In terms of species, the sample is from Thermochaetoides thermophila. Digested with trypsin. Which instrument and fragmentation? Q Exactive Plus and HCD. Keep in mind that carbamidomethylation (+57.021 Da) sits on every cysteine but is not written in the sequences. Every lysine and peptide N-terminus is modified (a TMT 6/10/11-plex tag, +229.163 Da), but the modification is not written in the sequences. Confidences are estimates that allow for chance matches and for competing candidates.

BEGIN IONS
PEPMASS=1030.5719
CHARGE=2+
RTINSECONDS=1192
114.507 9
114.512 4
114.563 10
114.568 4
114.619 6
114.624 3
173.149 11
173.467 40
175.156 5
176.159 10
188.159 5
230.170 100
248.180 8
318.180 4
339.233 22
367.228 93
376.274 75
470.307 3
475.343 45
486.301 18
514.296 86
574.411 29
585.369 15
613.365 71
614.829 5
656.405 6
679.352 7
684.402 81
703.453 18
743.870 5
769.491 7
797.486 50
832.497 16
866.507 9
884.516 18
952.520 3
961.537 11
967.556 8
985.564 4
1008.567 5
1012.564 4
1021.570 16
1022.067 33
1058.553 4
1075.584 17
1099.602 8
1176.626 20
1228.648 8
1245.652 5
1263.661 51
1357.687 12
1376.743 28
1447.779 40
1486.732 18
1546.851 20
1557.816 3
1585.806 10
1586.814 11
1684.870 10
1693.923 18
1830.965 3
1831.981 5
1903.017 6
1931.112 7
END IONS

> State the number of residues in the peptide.
The peptide has 14 residues.

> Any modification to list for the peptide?
No, none.

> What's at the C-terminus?
K = lysine.

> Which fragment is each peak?
y1 (376.274) | y2 (475.343) | y3 (574.411) | y4 (703.453) | y5 (832.497) | y6 (961.537) | y7 (1075.584) | y8 (1176.626) | y9 (1263.661) | y10 (1376.743) | y11 (1447.779) | y12 (1546.851) | y13 (1693.923) | b1 (367.228) | b2 (514.296) | b3 (613.365) | b4 (684.402) | b5 (797.486) | b6 (884.516) | b7 (985.564) | b8 (1099.602) | b9 (1228.648) | b9++ (614.829) | b10 (1357.687) | b10++ (679.352) | b11 (1486.732) | b11++ (743.870) | b12 (1585.806) | b13 (1684.870) | y7-NH3 (1058.553) | y9-H2O (1245.652) | b6-H2O (866.507) | b7-H2O (967.556) | a1 (339.233) | a2 (486.301) | a3 (585.369) | a4 (656.405) | a5 (769.491) | a12 (1557.816) | p-H2O++ (1021.570) | p-NH3++ (1022.067) | int(FVA) (318.180) | whole tag (230.170) | b12 13C (1586.814)

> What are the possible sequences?
HFVALSTNEEEVVK
Chance of being right: 99%
Not ruled out: n/a